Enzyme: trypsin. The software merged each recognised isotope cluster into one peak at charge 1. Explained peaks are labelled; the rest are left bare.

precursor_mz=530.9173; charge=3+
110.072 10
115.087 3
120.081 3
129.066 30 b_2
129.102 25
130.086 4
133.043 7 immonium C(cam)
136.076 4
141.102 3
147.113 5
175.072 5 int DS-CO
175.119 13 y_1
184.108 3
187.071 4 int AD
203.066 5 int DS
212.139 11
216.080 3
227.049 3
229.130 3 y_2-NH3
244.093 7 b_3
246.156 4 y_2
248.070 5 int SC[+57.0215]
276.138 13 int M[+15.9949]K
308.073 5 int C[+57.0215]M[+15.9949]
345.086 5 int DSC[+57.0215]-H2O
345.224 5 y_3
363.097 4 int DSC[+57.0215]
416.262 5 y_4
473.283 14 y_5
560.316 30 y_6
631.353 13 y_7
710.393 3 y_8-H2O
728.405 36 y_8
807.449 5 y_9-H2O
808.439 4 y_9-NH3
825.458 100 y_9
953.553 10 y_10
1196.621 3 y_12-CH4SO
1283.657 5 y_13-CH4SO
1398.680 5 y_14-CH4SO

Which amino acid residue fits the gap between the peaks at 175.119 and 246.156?
The gap equals 71.037 and corresponds to alanine (A), which has a residue mass of 71.037.

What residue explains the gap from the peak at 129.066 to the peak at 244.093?
The residue matching the gap of 115.027 is aspartate (D), residue mass 115.027.

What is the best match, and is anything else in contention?
GADSC[+57.0215]M[+15.9949]KPPASGAVAR (very high)

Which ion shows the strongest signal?
m/z 825.458 is labelled y_9, which refers to the last 9 residues (PPASGAVAR), charge 1+.